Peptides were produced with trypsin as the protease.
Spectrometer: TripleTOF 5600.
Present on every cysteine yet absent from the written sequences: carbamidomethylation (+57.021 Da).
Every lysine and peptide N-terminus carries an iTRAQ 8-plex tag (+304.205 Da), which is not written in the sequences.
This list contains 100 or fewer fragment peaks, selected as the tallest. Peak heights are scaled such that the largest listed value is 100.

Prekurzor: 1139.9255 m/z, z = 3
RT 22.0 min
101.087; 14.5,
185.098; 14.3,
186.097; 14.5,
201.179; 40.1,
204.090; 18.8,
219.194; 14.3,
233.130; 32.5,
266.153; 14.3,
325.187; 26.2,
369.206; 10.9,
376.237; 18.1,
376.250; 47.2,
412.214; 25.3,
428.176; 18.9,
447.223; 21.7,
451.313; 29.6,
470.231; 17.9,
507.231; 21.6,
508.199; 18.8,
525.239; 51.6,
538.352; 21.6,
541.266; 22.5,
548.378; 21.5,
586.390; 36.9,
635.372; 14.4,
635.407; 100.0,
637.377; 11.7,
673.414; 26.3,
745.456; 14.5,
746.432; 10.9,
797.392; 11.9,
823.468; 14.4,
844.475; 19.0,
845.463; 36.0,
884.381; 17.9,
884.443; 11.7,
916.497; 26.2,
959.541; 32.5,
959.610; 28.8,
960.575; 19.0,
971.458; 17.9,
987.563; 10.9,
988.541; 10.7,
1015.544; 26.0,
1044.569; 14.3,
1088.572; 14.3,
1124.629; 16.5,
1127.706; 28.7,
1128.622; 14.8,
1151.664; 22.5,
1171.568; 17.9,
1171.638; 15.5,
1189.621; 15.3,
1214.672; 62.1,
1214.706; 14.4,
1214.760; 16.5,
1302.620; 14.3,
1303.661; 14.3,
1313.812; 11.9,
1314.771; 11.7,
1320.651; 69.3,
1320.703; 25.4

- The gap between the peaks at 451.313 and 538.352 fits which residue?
  Observed difference: 87.039. Matching residue: serine (S). Residue mass: 87.032.

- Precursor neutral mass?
  Subtract 1.00728 from the m/z and multiply the result by 3: 3416.755 Da.

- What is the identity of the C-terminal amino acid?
  Lysine [K].

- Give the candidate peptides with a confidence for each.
  APISGDAATTMPPESNPYVSPAPVQPSK
Match probability: 0.99

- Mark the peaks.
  {"y3": 635.407, "int PPESN": 525.239, "b1": 376.250, "b3": 586.390, "b6": 845.463, "a8": 959.541, "y1": 451.313, "y6": 959.610, "y8": 1127.706, "b4": 673.414, "b7": 916.497, "int PVQ": 325.187, "b11": 1320.703, "int VQPS": 412.214, "int PISGDA": 541.266, "int PYVS": 447.223, "y2": 538.352, "y13(2+)": 844.475, "int PESN": 428.176, "int PISGD": 470.231, "b10-H2O": 1171.638, "b10": 1189.621, "y4-H2O": 745.456, "y9": 1214.706, "int PAP": 266.153, "b9": 1088.572, "b11-H2O": 1302.620, "y10": 1313.812, "y4-NH3": 746.432, "b8": 987.563}

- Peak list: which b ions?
  b1, b3, b4, b6, b7, b8, b9, b10 and b11.

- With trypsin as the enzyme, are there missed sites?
  No.

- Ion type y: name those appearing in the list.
  y1, y2, y3, y6, y8, y9, y10 and y13.